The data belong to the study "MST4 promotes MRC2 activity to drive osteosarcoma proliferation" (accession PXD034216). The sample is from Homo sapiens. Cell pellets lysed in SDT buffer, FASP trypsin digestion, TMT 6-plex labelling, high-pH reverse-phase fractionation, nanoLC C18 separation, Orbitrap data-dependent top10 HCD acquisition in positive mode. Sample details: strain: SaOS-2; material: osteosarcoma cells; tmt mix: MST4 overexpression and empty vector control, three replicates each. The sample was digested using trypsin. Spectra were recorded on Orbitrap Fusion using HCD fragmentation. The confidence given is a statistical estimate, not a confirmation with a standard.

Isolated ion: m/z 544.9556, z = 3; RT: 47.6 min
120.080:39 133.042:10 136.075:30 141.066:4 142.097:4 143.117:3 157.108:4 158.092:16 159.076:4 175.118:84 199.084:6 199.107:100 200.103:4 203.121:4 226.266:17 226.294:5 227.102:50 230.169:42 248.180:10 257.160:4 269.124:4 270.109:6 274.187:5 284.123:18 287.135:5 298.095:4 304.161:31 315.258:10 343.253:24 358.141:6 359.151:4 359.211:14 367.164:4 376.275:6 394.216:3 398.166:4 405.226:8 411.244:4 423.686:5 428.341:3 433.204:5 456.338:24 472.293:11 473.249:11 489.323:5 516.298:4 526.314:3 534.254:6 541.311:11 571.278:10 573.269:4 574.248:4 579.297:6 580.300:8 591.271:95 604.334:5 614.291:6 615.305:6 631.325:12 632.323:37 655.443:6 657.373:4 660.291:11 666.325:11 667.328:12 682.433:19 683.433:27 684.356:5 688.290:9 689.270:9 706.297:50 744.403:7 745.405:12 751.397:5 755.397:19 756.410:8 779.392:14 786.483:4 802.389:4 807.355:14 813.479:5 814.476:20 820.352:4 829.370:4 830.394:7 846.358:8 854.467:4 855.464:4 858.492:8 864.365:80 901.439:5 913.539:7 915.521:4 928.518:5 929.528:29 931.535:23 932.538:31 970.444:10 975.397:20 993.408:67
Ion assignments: 175.118 -> y1 +R | 274.187 -> y2 +V | 411.244 -> y3 +H | 571.278 -> y4 +C(cam) | 684.356 -> y5 +L | 755.397 -> y6 +A | 854.467 -> y7 +V | 359.211 -> b1 +(tmt)-E | 472.293 -> b2 +L | 632.323 -> b3 +C(cam) | 779.392 -> b4 +F | 157.108 -> y1-H2O | 158.092 -> y1-NH3 | 257.160 -> y2-NH3 | 394.216 -> y3-NH3 | 667.328 -> y5-NH3 | 604.334 -> a3 | 751.397 -> a4 | 120.080 -> imm. F | 133.042 -> imm. C(cam) | 230.169 -> whole tag
Putative IDs:
- (tmt)-ELC(cam)FVALC(cam)HVR (almost certain, 99%)
Elemental formula: C69[13C]4H118N19[15N]O18S2
Calculated mass: 1631.8479 Da
Matched intensity: 23%
Bonds covered: 10 of 10
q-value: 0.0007
Source protein: AP-4 complex subunit beta-1 (AP4B1, Q9Y6B7)
Taxon: Homo sapiens
Observed mass: 1631.845 Da
Order taken from the database: none